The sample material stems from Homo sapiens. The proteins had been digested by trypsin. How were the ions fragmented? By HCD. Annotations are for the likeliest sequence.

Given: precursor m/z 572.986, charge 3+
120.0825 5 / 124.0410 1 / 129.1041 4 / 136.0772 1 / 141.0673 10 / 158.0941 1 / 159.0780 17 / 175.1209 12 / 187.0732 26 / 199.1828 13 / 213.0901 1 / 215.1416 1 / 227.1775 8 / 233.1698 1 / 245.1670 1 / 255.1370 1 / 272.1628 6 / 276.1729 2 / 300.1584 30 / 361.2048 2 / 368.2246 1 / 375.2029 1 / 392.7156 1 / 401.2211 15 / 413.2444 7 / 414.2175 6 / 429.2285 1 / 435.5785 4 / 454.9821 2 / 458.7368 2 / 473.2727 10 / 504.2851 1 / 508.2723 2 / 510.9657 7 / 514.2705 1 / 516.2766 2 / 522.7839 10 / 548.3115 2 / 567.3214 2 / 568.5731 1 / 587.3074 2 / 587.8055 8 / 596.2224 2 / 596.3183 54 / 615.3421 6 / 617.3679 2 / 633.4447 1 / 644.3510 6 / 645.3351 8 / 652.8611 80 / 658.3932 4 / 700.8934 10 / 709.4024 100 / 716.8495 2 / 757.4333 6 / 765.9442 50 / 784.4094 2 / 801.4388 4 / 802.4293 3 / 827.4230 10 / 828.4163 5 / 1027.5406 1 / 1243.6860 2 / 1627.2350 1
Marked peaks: y1 at 175.1209 | y2 at 361.2048 | y3 at 508.2723 | y4 at 645.3351 | y5 at 801.4388 | y5^2 at 401.2211 | y6^2 at 458.7368 | y7^2 at 522.7839 | y8^2 at 596.3183 | y9^2 at 652.8611 | y10^2 at 709.4024 | y10^3 at 473.2727 | y11^2 at 765.9442 | y11^3 at 510.9657 | b2 at 187.0732 | b3 at 300.1584 | b4 at 413.2444 | y1-NH3 at 158.0941 | y5-NH3 at 784.4094 | y7-NH3 at 1027.5406 | y7-NH3^2 at 514.2705 | y8-H2O^2 at 587.3074 | y8-NH3^2 at 587.8055 | y9-NH3^2 at 644.3510 | y10-NH3^2 at 700.8934 | y11-NH3^2 at 757.4333 | a2 at 159.0780 | a3 at 272.1628 | internal IL-CO at 199.1828 | internal IL at 227.1775 | internal FK at 276.1729 | internal IFKD at 504.2851 | F immonium at 120.0825
Peptide: GEILIFKDRHFWR (near certain)
Elemental formula: C82H121N23O18; Share of listed intensity explained: 86%; Bonds covered: 11 of 12; Species: Homo sapiens